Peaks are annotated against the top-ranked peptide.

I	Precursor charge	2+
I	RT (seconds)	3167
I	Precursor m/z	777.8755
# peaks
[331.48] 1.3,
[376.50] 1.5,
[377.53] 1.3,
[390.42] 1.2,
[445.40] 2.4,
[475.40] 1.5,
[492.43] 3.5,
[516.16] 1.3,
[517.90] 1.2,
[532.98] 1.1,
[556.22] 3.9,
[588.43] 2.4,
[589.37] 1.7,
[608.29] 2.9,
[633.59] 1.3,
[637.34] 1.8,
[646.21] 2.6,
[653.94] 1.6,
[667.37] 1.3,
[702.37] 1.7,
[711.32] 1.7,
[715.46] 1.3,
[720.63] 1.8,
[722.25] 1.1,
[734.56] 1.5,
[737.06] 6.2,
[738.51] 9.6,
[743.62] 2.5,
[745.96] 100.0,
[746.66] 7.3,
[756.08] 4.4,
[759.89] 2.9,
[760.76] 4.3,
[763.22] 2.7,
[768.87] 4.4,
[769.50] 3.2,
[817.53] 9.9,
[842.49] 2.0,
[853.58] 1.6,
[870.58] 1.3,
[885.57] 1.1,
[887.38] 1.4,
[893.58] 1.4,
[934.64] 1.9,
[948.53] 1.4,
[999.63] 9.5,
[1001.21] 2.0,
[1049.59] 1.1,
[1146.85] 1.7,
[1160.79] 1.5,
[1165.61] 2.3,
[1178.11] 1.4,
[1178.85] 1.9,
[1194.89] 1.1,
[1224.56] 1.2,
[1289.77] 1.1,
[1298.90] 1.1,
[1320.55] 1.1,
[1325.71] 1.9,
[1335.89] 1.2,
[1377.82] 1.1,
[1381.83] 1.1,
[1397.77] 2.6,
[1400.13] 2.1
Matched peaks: 556.22 y4; 445.40 b2 +(tmt)-TN; 608.29 b3 +Y; 999.63 b6 +YVE; 743.62 a4; 768.87 p-H2O 2+
Call: (tmt)-TNYYVEFSM(ox)R (0.90)
Modified residues: a TMT 6/10/11-plex tag on the N-terminus and oxidation on M9 | Intensity explained: 10% | Cleavages seen: 3 of 9 | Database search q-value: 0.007 | Protein: Histidine-rich glycoprotein (Hrg, Q9ESB3) | Observed mass: 1553.736 Da

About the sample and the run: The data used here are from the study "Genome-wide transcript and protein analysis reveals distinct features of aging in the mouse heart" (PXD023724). Sampled organism(s): Mus musculus. Recorded for this sample: strain: Diversity Outbred; material: heart; mixed in run: 10 mice of ages 6, 12 and 18 months, both sexes. Peptides were produced with trypsin as the protease. MS/MS on Orbitrap Fusion, fragmentation by CID. Fragment masses are of low resolution, good to about 0.5 m/z.